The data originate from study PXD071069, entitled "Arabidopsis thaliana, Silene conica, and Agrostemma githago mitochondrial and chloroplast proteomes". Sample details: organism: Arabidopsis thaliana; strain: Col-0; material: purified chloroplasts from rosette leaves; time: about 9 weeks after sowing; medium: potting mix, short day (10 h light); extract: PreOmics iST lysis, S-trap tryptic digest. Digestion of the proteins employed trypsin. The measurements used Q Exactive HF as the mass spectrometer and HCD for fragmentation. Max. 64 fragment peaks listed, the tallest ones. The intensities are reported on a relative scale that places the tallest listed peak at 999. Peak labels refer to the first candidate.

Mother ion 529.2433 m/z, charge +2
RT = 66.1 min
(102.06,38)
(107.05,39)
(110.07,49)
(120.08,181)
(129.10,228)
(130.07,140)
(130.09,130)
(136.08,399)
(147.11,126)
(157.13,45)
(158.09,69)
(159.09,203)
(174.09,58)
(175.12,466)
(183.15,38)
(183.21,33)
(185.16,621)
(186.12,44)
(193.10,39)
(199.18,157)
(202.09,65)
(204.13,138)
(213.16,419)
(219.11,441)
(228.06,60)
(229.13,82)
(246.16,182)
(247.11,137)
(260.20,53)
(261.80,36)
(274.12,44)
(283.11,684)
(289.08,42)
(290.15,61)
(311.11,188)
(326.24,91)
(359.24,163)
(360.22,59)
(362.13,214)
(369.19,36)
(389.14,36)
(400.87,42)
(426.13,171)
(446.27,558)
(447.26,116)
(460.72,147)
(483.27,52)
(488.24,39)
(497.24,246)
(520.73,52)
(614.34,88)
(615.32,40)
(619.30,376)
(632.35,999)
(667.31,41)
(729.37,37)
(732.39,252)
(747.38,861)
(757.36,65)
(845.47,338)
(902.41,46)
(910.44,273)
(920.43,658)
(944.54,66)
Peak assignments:
632.35 y5
747.38 y6
283.11 a2
446.27 y4
175.12 y1
136.08 imm(Y)
910.44 y7
497.24 prec-CH4SO++
362.13 b3-CH4SO
159.09 imm(W)
311.11 b2
246.16 y2
426.13 b3
359.24 y3
247.11 b2-CH4SO
614.34 y5-H2O
229.13 y2-NH3
158.09 y1-NH3
520.73 prec-NH3++
274.12 int(WS)
615.32 y5-NH3
729.37 y6-H2O
389.14 int(DWS)
Shortlist: {"M[+15.9949]YDWSLAR": "very high, 99%"}
Formula: C47H68N12O14S
Share of listed intensity explained: 52%
Measured neutral mass: 1056.472 Da
Order not fixed by the main ion series: none